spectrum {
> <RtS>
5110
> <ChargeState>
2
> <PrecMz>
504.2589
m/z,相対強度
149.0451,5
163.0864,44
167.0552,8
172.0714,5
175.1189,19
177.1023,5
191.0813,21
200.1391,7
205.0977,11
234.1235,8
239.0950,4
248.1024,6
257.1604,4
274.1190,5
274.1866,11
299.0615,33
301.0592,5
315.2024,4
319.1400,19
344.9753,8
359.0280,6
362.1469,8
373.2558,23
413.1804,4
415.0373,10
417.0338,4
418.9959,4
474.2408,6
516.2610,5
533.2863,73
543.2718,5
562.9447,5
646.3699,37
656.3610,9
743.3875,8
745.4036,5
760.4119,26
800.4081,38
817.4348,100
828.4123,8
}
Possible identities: {"[+43.0058]-FGNIC[+57.0215]VVR": "almost certain"}
Precursor mass error: +1.4 ppm; Share of listed intensity explained: 69%; Taxon: Homo sapiens
What each peak is: y1 175.1189, y2 274.1866, y3 373.2558, y4 533.2863, y5 646.3699, y6 760.4119, y7 817.4348, b1 191.0813, b2 248.1024, b3 362.1469, y2-NH3 257.1604, y4-NH3 516.2610, y6-NH3 743.3875, y7-NH3 800.4081, a1 163.0864, internal GN 172.0714

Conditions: Sampled organism(s): Homo sapiens. Recorded for this sample: strain: NB4; material: cells; medium: RPMI-1640; method: label-free nanoLC-MS/MS, Q Exactive, Top10 HCD. Protease used: trypsin. Ions fragmented via HCD.